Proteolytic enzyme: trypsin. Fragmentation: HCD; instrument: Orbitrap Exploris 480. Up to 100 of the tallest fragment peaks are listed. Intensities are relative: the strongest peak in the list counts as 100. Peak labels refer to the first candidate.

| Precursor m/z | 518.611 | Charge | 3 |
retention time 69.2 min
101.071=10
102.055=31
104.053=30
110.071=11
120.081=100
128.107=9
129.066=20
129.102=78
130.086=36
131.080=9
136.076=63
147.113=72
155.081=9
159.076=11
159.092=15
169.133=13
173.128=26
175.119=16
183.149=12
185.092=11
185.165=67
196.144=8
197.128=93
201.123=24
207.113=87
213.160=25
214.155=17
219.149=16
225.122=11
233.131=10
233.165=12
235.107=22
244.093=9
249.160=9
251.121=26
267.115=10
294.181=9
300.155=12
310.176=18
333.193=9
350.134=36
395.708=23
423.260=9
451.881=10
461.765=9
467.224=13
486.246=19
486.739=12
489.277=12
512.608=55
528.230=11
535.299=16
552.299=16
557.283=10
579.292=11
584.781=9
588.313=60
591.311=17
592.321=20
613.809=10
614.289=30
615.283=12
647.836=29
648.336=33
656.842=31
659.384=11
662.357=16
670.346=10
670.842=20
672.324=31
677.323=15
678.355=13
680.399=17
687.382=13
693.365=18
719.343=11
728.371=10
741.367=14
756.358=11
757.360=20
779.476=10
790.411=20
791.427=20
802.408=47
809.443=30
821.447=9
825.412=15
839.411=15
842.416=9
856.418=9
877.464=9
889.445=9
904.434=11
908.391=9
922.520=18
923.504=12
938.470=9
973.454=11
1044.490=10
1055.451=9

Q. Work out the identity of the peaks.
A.
m/z 147.113: y1+
m/z 310.176: y2+
m/z 423.260: y3+
m/z 552.299: y4+
m/z 680.399: y5+
m/z 809.443: y6+
m/z 922.520: y7+
m/z 461.765: y7++
m/z 535.299: y8++
m/z 592.321: y9++
m/z 656.842: y10++
m/z 129.102: y1-H2O+
m/z 130.086: y1-NH3+
m/z 791.427: y6-H2O+
m/z 647.836: y10-H2O++
m/z 225.122: b2-NH3+
m/z 467.224: b4-H2O+
m/z 614.289: b5-H2O+
m/z 856.418: b7-H2O+
m/z 557.283: b9-H2O++
m/z 101.071: a1+
m/z 214.155: a2+
m/z 512.608: prec-H2O+++
m/z 102.055: E immonium
m/z 120.081: F immonium
m/z 136.076: Y immonium
m/z 648.336: y10-H2O++ iso1

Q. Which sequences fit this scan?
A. QIENFLEKEIYK
Certainty: 99%
Runners-up: nothing close
Another precursor seems to contribute: VLADLAMNHPEAFK/3 at m/z 519.27, with b2+ 213.160, y2+ 294.181, y5+ 591.311, y6+ 728.371, y7+ 842.416, y8+ 973.454, y9+ 1044.490